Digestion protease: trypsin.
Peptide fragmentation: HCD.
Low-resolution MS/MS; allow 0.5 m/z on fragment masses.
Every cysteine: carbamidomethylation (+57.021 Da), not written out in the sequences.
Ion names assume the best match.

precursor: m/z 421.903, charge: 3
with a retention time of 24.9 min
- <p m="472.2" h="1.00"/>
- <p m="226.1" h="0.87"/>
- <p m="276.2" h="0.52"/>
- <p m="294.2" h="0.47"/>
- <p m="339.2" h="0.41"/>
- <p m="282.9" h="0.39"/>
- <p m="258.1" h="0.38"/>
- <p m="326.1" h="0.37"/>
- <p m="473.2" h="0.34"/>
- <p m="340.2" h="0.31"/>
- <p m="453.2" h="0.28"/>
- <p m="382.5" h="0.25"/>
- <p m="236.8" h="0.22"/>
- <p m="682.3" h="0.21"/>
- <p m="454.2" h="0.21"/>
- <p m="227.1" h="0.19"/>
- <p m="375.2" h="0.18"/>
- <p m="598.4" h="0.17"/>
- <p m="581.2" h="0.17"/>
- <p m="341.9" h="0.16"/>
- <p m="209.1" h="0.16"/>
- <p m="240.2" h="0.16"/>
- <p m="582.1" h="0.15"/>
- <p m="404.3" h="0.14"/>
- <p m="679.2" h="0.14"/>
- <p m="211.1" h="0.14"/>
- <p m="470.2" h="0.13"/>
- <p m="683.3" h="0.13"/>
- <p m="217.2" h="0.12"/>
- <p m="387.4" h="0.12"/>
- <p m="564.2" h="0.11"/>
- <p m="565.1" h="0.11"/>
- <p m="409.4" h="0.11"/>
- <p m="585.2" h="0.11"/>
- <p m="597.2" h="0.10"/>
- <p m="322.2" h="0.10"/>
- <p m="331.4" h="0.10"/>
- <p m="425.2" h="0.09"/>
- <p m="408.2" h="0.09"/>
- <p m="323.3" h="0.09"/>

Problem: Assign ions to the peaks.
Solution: 472.2 (y4), 276.2 (y2), 473.2 (y4 isotope), 236.8 (y4++), 682.3 (y6), 375.2 (y3), 341.9 (y6++), 209.1 (b2-H2O), 679.2 (b6), 585.2 (y5), 322.2 (b3-H2O)

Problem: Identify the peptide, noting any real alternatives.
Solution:
#1 [Gln->pyro-Glu]-QDLNKPLPVEK (very strong)

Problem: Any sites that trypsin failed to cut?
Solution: The peptide contains none.

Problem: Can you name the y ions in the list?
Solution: y2, y3, y4, y5 and y6.

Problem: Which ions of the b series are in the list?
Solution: b6.